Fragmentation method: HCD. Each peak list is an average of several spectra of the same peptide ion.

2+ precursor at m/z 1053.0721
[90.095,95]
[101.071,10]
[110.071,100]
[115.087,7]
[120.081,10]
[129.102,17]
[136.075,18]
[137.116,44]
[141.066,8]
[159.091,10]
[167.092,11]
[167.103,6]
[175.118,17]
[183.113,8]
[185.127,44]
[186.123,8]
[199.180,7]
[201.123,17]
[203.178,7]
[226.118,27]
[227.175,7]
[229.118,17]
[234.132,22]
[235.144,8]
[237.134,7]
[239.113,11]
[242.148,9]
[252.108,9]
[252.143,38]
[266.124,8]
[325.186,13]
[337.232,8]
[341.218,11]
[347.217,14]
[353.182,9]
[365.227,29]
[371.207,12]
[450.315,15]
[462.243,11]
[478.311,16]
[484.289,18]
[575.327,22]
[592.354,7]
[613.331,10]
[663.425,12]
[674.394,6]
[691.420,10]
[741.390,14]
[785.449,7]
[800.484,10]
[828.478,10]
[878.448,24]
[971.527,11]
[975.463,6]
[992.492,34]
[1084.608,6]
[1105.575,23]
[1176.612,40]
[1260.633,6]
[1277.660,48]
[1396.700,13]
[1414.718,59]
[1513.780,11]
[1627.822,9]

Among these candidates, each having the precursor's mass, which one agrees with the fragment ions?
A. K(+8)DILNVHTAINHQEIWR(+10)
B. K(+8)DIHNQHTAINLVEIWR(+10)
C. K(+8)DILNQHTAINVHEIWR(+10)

Answer: A

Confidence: 99%
Peak labels: y1 = 185.127, y2 = 371.207, y3 = 484.289, y4 = 613.331, y5 = 741.390, y6 = 878.448, y7 = 992.492, y8 = 1105.575, y9 = 1176.612, y10 = 1277.660, y11 = 1414.718, y12 = 1513.780, y13 = 1627.822, b2 = 252.143, b3 = 365.227, b4 = 478.311, b5 = 592.354, b6 = 691.420, b7 = 828.478, y7-17 = 975.463, y10-17 = 1260.633, y11-18 = 1396.700, b2-18 = 234.132, b3-18 = 347.217, b5-17 = 575.327, b6-17 = 674.394, a3 = 337.232, a4 = 450.315, a6 = 663.425, a7 = 800.484, int. IL-28 = 199.180, int. DI-28 = 201.123, int. IL = 227.175, int. DI = 229.118, int. VH = 237.134, int. HT = 239.113, int. NH = 252.108, int. HQ = 266.124, int. ILN = 341.218, immonium Q = 101.071, immonium H = 110.071, immonium W = 159.091